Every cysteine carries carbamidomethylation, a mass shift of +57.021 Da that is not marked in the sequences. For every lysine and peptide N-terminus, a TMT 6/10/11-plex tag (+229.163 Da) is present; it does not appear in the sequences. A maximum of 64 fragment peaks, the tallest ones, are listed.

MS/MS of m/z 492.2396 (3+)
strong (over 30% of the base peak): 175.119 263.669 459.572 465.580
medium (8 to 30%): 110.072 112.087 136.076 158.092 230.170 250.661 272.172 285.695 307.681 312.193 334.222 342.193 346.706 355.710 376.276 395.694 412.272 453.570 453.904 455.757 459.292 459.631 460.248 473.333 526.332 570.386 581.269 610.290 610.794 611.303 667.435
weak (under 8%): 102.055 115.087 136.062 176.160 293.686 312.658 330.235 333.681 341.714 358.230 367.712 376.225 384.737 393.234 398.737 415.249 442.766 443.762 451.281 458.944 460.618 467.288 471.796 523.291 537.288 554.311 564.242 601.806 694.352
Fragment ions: 175.119 y1, 230.170 cleaved tag, 342.193 b4-H3PO4++, 581.269 y4, 112.087 Imm-R-NH3, 136.076 Imm-Y, 250.661 b2++, 455.757 b6-H3PO4++, 307.681 b3++, 158.092 y1-NH3, 694.352 y5, 601.806 b8-H3PO4++, 564.242 y4-NH3, 398.737 b5-H3PO4++, 537.288 b7-H3PO4++, 102.055 Imm-E
Likeliest peptide: NRNS[+79.9663]INYER
Conf.: 0.99
Modifications: phosphorylation on S4; Elemental formula: C55[13C]4H97N19[15N]O22P; Theoretical neutral mass: 1473.6928 Da; Precursor mass error: +2.8 ppm; Intensity explained: 24%; Bonds covered: 5 of 8; From protein: Bone morphogenetic protein receptor type-2 (Bmpr2, O35607); Location: 583-591; Species: Mus musculus; Neutral mass: 1473.697 Da

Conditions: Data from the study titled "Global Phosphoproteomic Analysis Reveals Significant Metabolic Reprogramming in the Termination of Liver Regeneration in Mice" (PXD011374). Sample origin: Mus musculus. Liver lysed in 8 M urea, reduced, alkylated and trypsin-digested. Peptides TMT-labelled and pooled, fractionated by high-pH reverse-phase HPLC into 12 fractions, IMAC phosphopeptide enrichment, then LC-MS/MS on a Q Exactive Plus. Experimental condition: material: liver; extract: phosphopeptides (IMAC enrichment). The digestion used trypsin. Measured on Q Exactive Plus (HCD).